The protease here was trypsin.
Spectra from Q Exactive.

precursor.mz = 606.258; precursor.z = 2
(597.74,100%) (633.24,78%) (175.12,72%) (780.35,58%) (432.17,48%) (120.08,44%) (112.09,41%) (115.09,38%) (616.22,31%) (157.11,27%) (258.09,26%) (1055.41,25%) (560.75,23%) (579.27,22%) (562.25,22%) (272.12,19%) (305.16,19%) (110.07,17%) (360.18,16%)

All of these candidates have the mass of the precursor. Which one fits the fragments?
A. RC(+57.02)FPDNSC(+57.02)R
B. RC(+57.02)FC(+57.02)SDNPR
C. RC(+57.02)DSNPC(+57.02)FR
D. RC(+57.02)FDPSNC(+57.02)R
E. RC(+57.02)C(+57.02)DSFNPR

C, peptide RC(+57.02)DSNPC(+57.02)FR. Matching the b and y ions to the spectrum gives 2 for A, 2 for B, 6 for C, 2 for D and 2 for E.

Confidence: 99%
Identified fragments:
| m/z | ion |
|---|---|
| 112.09 | imm R-NH3 |
| 120.08 | imm F |
| 157.11 | y1-H2O |
| 175.12 | y1 |
| 258.09 | internal PC(+57.02) |
| 305.16 | y2-NH3 |
| 432.17 | b3 |
| 562.25 | y4-NH3 |
| 579.27 | y4 |
| 597.74 | precursor-NH3 2+ |
| 616.22 | b5-NH3 |
| 633.24 | b5 |
| 780.35 | y6 |
| 1055.41 | y8 |